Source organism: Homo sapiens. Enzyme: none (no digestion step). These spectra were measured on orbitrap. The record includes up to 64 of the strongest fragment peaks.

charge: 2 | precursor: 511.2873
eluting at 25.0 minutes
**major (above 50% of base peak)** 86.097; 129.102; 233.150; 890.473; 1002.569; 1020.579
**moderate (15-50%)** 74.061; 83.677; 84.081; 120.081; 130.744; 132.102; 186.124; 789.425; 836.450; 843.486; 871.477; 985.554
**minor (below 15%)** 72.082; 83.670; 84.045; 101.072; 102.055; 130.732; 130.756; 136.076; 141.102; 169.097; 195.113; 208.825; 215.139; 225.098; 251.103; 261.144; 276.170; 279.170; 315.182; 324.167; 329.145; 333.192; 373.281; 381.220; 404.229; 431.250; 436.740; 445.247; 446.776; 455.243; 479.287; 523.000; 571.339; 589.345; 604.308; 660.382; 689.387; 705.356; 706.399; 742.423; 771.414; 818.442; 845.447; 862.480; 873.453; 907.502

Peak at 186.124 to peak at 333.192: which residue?
The spacing comes out at 147.068. That corresponds to phenylalanine (F), residue mass 147.068.

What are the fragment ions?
{"132.102": "y1", "233.150": "y2", "689.387": "y6", "836.450": "y7", "186.124": "b2", "333.192": "b3", "589.345": "b5", "660.382": "b6", "789.425": "b7", "890.473": "b8", "215.139": "y2-18", "818.442": "y7-18", "169.097": "b2-17", "315.182": "b3-18", "571.339": "b5-18", "771.414": "b7-18", "873.453": "b8-17", "862.480": "a8", "329.145": "int QAE", "404.229": "int FKQ", "74.061": "immonium T", "84.045": "immonium E-18", "84.081": "immonium K-17", "86.097": "immonium L/I", "101.072": "immonium Q", "102.055": "immonium E", "120.081": "immonium F"}

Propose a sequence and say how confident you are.
GKFKQAETL (prob. 0.99)

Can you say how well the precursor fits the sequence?
The computed m/z is 511.2875; the error is therefore -0.3 ppm.

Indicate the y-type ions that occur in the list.
y1, y2, y6 and y7.

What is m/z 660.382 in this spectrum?
m/z 660.382 corresponds to b6, i.e. the first 6 residues (GKFKQA), charge 1+.

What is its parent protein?
Kinesin light chain 1 (KLC1, Q07866), residues 395 to 403.